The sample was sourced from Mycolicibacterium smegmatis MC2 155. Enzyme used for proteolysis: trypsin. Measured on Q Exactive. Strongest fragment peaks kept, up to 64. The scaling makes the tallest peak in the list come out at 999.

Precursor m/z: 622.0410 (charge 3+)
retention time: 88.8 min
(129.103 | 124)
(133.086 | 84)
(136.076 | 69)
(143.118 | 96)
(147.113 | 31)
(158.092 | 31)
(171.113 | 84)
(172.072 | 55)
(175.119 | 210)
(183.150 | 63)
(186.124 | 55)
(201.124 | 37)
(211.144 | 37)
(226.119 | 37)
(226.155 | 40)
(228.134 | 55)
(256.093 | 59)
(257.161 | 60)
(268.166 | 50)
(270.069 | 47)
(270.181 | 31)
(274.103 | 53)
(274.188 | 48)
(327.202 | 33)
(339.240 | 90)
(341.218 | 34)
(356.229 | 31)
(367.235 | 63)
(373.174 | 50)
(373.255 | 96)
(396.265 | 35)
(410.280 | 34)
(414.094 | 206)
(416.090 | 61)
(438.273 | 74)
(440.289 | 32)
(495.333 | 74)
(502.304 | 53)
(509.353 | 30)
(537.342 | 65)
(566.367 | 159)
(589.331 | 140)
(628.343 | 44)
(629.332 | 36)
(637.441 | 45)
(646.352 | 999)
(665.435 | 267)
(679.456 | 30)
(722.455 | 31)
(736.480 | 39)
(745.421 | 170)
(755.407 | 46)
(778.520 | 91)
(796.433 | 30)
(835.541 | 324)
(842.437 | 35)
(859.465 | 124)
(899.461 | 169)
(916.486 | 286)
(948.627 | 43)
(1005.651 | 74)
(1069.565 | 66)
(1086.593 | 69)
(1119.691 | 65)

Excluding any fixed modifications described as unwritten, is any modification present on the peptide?
No modification to report.

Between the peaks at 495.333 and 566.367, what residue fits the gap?
Gap: 71.034 | Match: alanine (A) | Residue mass: 71.037

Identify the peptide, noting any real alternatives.
KPIGVAVLGLGNVGSEVVR (99%)

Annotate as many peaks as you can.
646.352 -> y6 | 835.541 -> b9 | 916.486 -> y9 | 665.435 -> b7 | 175.119 -> y1 | 745.421 -> y7 | 899.461 -> y9-NH3 | 566.367 -> b6 | 589.331 -> y5 | 859.465 -> y8 | 143.118 -> int. IG-CO | 373.255 -> y3 | 778.520 -> b8 | 339.240 -> b3 | 171.113 -> int. IG | 438.273 -> int. PIGVA | 495.333 -> b5 | 1005.651 -> b11 | 1086.593 -> y11 | 1069.565 -> y11-NH3 | 537.342 -> int. PIGVAV | 1119.691 -> b12 | 367.235 -> int. PIGV | 183.150 -> int. PI-CO | 257.161 -> y2-NH3 | 256.093 -> int. GSE-H2O | 228.134 -> int. GVA | 172.072 -> int. GN | 502.304 -> y4 | 274.103 -> int. GSE | 268.166 -> int. PIG | 373.174 -> int. VGSE | 274.188 -> y2 | 637.441 -> a7 | 628.343 -> y6-H2O | 948.627 -> b10 | 226.155 -> b2 | 211.144 -> int. PI | 629.332 -> y6-NH3 | 842.437 -> y8-NH3 | 396.265 -> b4 | 341.218 -> int. IGVA | 327.202 -> int. GVAV | 270.181 -> int. IGV | 356.229 -> y3-NH3 | 158.092 -> y1-NH3

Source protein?
Homoserine dehydrogenase (MSMEG_4957, A0R221), residues 4 to 22.

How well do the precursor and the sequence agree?
The error is +3.7 ppm relative to the theoretical m/z of 622.0387.